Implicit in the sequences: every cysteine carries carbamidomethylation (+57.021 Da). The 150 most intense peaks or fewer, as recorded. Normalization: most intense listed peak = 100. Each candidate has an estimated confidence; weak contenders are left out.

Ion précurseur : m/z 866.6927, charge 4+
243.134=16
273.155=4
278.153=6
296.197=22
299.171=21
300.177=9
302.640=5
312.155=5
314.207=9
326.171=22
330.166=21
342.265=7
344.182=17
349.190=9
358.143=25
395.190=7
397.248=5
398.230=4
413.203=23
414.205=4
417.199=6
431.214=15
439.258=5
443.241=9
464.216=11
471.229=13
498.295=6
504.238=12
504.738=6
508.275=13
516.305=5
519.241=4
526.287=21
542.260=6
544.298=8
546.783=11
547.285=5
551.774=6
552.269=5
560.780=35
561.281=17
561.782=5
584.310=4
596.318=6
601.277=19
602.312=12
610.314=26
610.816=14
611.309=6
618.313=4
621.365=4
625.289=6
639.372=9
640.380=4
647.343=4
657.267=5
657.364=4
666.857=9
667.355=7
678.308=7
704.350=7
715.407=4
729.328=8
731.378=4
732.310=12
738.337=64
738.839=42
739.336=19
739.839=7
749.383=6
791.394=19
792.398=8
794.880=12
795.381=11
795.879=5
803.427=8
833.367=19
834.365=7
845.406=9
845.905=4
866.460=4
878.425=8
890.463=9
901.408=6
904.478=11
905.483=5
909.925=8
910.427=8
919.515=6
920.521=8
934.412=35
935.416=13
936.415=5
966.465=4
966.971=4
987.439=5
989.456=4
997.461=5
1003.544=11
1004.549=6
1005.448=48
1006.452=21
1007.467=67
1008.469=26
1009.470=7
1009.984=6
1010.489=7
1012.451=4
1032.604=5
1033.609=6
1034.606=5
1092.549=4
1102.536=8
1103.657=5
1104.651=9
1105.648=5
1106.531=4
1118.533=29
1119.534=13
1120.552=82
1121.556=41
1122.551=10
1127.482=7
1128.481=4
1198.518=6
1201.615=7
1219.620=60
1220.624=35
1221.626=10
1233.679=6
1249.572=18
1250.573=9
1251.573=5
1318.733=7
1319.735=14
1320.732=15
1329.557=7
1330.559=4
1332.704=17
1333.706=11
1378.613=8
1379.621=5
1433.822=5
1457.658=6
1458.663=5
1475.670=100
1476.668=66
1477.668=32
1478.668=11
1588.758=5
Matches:
1. SELSGKFEELVLLSLETLPEMLATTMHDAMK - high, 99%
Modifications: none; Theoretical neutral mass: 3462.7336 Da; From protein: Annexin (EmuJ_000330300, A0A068XXM5); Protein's organism: Echinococcus multilocularis; Precursor neutral mass: 3462.742 Da; Order not shown by the fragments: S1-L3, G5-K6, M30-K31
What each peak is: {"1475.670": "y13+", "1120.552": "b10+", "1007.467": "b9+", "1476.668": "y13+ iso1", "738.337": "y13++", "1219.620": "b11+", "1005.448": "y9+", "738.839": "y13++ iso1", "1121.556": "b10+ iso1", "1220.624": "b11+ iso1", "934.412": "y8+", "560.780": "b10++", "1477.668": "y13+ iso2", "1118.533": "y10+", "1008.469": "b9+ iso1", "610.314": "b11++", "358.143": "PEM internal", "296.197": "LLS-H2O internal", "326.171": "LET-H2O internal", "1006.452": "y9+ iso1", "330.166": "b3+", "601.277": "y5+", "833.367": "y7+", "739.336": "y13++ iso2", "1249.572": "y11+", "1332.704": "b12+", "561.281": "b10++ iso1", "344.182": "LET internal", "243.134": "EL internal", "431.214": "SLET internal", "610.816": "b11++ iso1", "935.416": "y8+ iso1", "1119.534": "y10+ iso1", "471.229": "LPEM internal", "732.310": "y6+", "504.238": "b9++", "602.312": "b6+", "794.880": "y14++", "1333.706": "b12+ iso1", "795.381": "y14++ iso1", "464.216": "y4+", "1478.668": "y13+ iso3", "1122.551": "b10+ iso2", "1221.626": "b11+ iso2", "1250.573": "y11+ iso1", "349.190": "y3+", "666.857": "b12++", "845.406": "y15++", "314.207": "LLS internal", "909.925": "y16++", "729.328": "y13-H2O++", "1378.613": "y12+", "878.425": "b8+", "910.427": "y16++ iso1", "1102.536": "b10-H2O+", "834.365": "y7+ iso1", "1010.489": "y18++ iso1", "739.839": "y13++ iso3", "1201.615": "b11-H2O+", "667.355": "b12++ iso1", "1009.470": "b9+ iso2", "1457.658": "y13-H2O+", "1009.984": "y18++", "749.383": "b7+", "551.774": "b10-H2O++", "625.289": "y11++", "504.738": "b9++ iso1", "901.408": "y16-NH3++", "417.199": "b4+", "542.260": "PEMLA internal", "278.153": "y2+", "795.879": "y14++ iso2", "312.155": "b3-H2O+", "552.269": "b10-NH3++", "936.415": "y8+ iso2", "1588.758": "y14+", "1458.663": "y13-H2O+ iso1", "561.782": "b10++ iso2", "1379.621": "y12+ iso1", "1251.573": "y11+ iso2", "987.439": "y9-H2O+", "989.456": "b9-H2O+", "966.465": "y17++", "845.905": "y15++ iso1", "273.155": "SGK internal", "966.971": "y17++ iso1", "519.241": "FEEL internal", "731.378": "b7-H2O+"}

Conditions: The sample under study is from Echinococcus multilocularis. Sample conditions: material: metacestode vesicle tissue; method: nanoLC C18, Q Exactive, data-dependent label-free. Digestion protease: trypsin. Fragmentation: HCD.